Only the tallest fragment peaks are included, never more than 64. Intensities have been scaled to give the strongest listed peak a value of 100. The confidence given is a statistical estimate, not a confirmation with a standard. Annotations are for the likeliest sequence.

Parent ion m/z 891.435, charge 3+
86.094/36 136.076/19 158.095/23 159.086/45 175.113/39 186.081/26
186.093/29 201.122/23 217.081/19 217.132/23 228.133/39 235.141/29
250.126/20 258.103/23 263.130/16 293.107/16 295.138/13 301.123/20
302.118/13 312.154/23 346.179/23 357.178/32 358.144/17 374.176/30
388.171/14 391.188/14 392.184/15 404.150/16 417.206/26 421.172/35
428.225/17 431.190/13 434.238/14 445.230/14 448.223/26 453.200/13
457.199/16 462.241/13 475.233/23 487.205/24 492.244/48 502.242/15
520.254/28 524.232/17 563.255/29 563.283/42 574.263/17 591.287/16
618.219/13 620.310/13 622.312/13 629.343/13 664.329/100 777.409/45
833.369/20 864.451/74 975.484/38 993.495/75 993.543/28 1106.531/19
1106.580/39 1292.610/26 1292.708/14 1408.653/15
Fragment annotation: [(391.188, "y3 +SER"), (492.244, "y4 +T"), (563.283, "y5 +A"), (664.329, "y6 +T"), (777.409, "y7 +L"), (864.451, "y8 +S"), (993.495, "y9 +E"), (1106.580, "y10 +I"), (228.133, "b2 +VQ"), (357.178, "b3 +E"), (158.095, "y1-NH3"), (374.176, "y3-NH3"), (975.484, "y9-H2O"), (502.242, "b4-H2O"), (392.184, "EYV internal"), (421.172, "QEY internal"), (448.223, "YVAN internal"), (86.094, "imm L/I"), (136.076, "imm Y")]
Ranked matches:
- VQEYVANYINADWIESLTATSER (confidence 90%)
Formula: C118H178N30O41
Explained intensity: 45%
Bonds covered: 10 of 22
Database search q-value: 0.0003

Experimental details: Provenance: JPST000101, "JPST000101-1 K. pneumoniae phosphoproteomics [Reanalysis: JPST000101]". Sample source (organism): Klebsiella pneumoniae. Phosphoproteomics of bacteria using a phosphopeptide enrichment protocol designed to identify over 1000 phosphopeptides from a single bacterial sample, used to define serine/threonine phosphorylation motifs. Recorded for this sample: extract: phosphopeptide enrichment. Peptides were produced with trypsin as the protease. Spectra from TripleTOF 5600.